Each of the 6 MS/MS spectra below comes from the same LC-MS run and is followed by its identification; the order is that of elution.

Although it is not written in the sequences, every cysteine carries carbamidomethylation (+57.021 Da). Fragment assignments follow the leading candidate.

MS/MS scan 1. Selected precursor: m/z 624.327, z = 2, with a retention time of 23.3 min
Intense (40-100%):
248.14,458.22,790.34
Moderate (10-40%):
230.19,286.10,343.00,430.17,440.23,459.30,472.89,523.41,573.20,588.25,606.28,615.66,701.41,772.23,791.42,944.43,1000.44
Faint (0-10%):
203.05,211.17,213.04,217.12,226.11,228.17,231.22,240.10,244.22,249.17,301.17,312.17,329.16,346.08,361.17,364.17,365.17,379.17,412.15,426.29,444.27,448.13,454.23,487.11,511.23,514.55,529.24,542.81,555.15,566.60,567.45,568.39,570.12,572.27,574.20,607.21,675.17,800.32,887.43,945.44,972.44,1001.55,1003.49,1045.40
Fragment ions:
248.14	y2
458.22	y4
573.20	y5
701.41	y6
887.43	y8
944.43	y9
472.89	y9 2+
523.41	y10 2+
203.05	b2
448.13	b5
675.17	b7
790.34	b8
1000.44	b10
230.19	y2-H2O
440.23	y4-H2O
286.10	b3-H2O
343.00	b4-H2O
430.17	b5-H2O
529.24	b6-H2O
772.23	b8-H2O
972.44	a10
361.17	y3 or b4
444.27	y8 2+ or b9 2+
459.30	y4 M+1
574.20	y5 M+1
791.42	b8 M+1
945.44	y9 M+1
1001.55	b10 M+1
Candidates:
* DSTGSVKDPLTK (99%)
Matched intensity: 66%
Bond coverage: 8 of 11
Species: Bacillus subtilis

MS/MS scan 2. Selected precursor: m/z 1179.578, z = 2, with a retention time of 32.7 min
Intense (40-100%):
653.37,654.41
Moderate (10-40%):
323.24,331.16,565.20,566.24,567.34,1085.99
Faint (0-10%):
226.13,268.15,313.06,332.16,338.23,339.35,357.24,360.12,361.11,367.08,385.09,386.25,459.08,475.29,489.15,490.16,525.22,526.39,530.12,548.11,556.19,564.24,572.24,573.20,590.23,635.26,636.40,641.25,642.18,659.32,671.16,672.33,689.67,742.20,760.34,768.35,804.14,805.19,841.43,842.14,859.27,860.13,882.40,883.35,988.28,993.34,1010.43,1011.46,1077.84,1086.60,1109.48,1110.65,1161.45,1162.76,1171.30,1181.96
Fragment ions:
331.16	y3
459.08	y4
556.19	y5
653.37	y6
768.35	y7
882.40	y8
1010.43	y9
1109.48	y10
1085.99	y19 2+
385.09	b4
548.11	b5
313.06	y3-H2O
635.26	y6-H2O
993.34	y9-NH3
268.15	b3-H2O
367.08	b4-H2O
530.12	b5-H2O
659.32	b6-H2O
760.34	b7-H2O
859.27	b8-H2O
357.24	a4
654.41	y6 M+1
860.13	b8-H2O M+1
1011.46	y9 M+1
1110.65	y10 M+1
Candidates:
* STPVYETVDQEVQNDPPKPSK (99%)
Matched intensity: 55%
Bond coverage: 11 of 20
Species: Bacillus subtilis

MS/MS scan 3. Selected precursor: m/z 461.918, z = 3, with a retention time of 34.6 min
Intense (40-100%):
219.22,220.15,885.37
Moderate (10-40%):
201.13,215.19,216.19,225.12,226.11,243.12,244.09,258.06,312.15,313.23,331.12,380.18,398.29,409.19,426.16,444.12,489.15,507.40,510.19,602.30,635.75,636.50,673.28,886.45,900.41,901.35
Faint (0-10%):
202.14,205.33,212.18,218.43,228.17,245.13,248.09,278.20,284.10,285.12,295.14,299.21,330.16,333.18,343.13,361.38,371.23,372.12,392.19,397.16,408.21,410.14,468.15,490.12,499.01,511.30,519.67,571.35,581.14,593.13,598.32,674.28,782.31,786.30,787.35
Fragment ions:
312.15	y2
409.19	y3
510.19	y4
673.28	y5
786.30	y6
900.41	y7
507.40	y8 2+
635.75	y11 2+
371.23	b4
598.32	b6
392.19	y3-NH3
343.13	a4
410.14	y3 M+1
511.30	y4 M+1
674.28	y5 M+1
787.35	y6 M+1
Candidates:
* LGEALNIYTPHR (90%)
Matched intensity: 21%
Bond coverage: 8 of 11
Species: Bacillus subtilis

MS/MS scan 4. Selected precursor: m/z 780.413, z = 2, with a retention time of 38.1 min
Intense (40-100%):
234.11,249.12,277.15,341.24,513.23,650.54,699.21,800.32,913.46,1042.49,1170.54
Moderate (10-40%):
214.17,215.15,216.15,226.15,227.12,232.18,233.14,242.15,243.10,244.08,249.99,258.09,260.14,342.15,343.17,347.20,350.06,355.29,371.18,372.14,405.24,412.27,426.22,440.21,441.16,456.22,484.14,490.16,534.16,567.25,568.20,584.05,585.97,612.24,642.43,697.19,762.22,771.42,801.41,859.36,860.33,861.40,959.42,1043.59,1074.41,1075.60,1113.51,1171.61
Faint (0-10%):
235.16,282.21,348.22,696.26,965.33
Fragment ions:
232.18	y2
426.22	y4
513.23	y5
612.24	y6
699.21	y7
800.32	y8
913.46	y9
1042.49	y10
1113.51	y11
1170.54	y12
585.97	y12 2+
642.43	y13 2+
277.15	b2
214.17	y2-H2O
249.12	a2
771.42	precursor-H2O 2+
801.41	y8 M+1
1043.59	y10 M+1
1171.61	y12 M+1
Candidates:
* YLLGAEITSVSGHGR (99%)
Matched intensity: 48%
Bond coverage: 11 of 14
Species: Bacillus subtilis

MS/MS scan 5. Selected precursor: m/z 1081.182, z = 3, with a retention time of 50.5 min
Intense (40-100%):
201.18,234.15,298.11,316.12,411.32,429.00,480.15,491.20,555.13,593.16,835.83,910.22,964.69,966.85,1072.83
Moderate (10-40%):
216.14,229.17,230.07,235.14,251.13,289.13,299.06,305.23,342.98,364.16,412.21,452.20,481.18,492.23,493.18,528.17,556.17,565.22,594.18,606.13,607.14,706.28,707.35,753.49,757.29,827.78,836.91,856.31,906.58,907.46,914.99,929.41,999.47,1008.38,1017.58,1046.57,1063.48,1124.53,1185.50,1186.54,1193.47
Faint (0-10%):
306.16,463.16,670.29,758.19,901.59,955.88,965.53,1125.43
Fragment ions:
289.13	y2
555.13	y4
670.29	y5
757.29	y6
856.31	y7
1185.50	y10
593.16	y10 2+
964.69	y17 2+
229.17	b2
316.12	b3
528.17	b5
1072.83	b19 2+
298.11	b3-H2O
1063.48	b19-H2O 2+
201.18	a2
1193.47	b21 2+ or y20 2+
556.17	y4 M+1
758.19	y6 M+1
1186.54	y10 M+1
Candidates:
* DISLVQNSYMYDRDGSLVSEIVSDHENR (90%)
Matched intensity: 35%
Bond coverage: 11 of 27
Species: Bacillus subtilis

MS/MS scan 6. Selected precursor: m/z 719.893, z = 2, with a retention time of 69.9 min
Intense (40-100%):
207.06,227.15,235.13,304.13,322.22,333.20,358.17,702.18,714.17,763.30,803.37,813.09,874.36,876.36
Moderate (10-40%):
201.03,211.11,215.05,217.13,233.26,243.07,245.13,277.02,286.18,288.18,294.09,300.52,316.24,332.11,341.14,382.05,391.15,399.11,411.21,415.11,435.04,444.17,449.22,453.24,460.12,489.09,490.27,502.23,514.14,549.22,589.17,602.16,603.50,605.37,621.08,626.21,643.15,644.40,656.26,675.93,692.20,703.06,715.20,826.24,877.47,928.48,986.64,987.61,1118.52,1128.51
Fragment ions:
333.20	y2
489.09	y4
602.16	y5
358.17	y6 2+
986.64	y9
235.13	b2
322.22	b3
453.24	b4
316.24	y2-NH3
217.13	b2-H2O
304.13	b3-H2O
435.04	b4-H2O
207.06	a2
294.09	a3
Candidates:
* SFSMIASILGVWK (98%)
Matched intensity: 26%
Bond coverage: 7 of 12
Species: Bacillus subtilis

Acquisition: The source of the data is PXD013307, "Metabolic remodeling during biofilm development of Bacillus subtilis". Sampled organism(s): Bacillus subtilis subsp. subtilis NCIB 3610 = ATCC 6051 = DSM 10. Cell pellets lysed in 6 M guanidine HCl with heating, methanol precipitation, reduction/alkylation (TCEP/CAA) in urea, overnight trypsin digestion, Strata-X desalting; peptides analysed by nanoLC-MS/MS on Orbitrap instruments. Conditions of this sample: strain: NCIB 3610; material: pellicle biofilm cells; time: 28 h. For digestion, trypsin was used. Method used for fragmentation: HCD. Low-resolution MS/MS; allow 0.5 m/z on fragment masses.